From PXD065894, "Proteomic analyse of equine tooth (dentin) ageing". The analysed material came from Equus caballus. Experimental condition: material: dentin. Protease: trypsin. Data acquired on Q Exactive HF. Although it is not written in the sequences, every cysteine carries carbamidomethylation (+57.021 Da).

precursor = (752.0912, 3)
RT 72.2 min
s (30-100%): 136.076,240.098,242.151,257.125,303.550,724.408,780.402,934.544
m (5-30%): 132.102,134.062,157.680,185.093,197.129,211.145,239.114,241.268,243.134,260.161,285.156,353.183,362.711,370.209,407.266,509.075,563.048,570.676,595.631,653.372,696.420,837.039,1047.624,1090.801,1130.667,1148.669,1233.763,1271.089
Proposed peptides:
* TRPGLQAPLLTLYSAQGVQQL (90%)
Modified residues: none; Monoisotopic mass: 2253.2481 Da; Intensity explained: 47%; Species: Equus caballus; Termini: one end was not made by the enzyme; Stretches of unproven order: T1-Q6, P8-L9, L12-Q19
Assignments: y2-H2O (242.151), b7 (724.408), b9 (934.544), immonium Y (136.076), int AQG (257.125), y2-NH3 (243.134), b11-H2O (1130.667), y3-H2O (370.209), int QGV (285.156), y1 (132.102), b11 (1148.669), y2 (260.161), b10 (1047.624), b7(2+) (362.711), b6 (653.372)